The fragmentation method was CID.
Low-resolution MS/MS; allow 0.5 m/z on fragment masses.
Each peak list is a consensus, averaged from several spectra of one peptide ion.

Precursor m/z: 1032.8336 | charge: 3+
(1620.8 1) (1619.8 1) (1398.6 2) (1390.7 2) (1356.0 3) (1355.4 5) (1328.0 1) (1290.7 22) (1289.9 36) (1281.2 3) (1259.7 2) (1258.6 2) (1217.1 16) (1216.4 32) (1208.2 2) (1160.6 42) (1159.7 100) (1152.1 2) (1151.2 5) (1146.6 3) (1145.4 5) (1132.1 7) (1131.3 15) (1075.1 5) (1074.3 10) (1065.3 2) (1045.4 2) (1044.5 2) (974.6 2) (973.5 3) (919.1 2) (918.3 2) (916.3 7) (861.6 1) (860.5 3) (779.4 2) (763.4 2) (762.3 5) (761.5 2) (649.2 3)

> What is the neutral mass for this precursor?
The neutral mass is 3095.479 Da, from (m/z − 1.00728) × 3.

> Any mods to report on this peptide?
No, there is none to report.

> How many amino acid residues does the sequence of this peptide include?
The peptide is 29 residues long.

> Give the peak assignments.
860.5: y8
973.5: y9 +L
1044.5: y10 +A
1258.6: y12 +IT
1619.8: y15 +ETM
1074.3: y20²⁺
1131.3: y21²⁺ +N
1159.7: y22²⁺ +G
1216.4: y23²⁺ +I
1289.9: y24²⁺ +F
1355.4: y25²⁺ +M
1065.3: b10
649.2: b6-NH3
762.3: b7-NH3
1145.4: b11-NH3
763.4: b7-NH3 isotope
861.6: y8 isotope
974.6: y9 isotope
1045.4: y10 isotope
1146.6: b11-NH3 isotope
1259.7: y12 isotope
1620.8: y15 isotope

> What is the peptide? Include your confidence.
ADNSMFIGNDPVTDETMITALNALTEGKK
Confidence: very high, 99%

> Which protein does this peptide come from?
Biopolymer transport protein ExbD (exbD, P0ABV2), residues 70 to 98.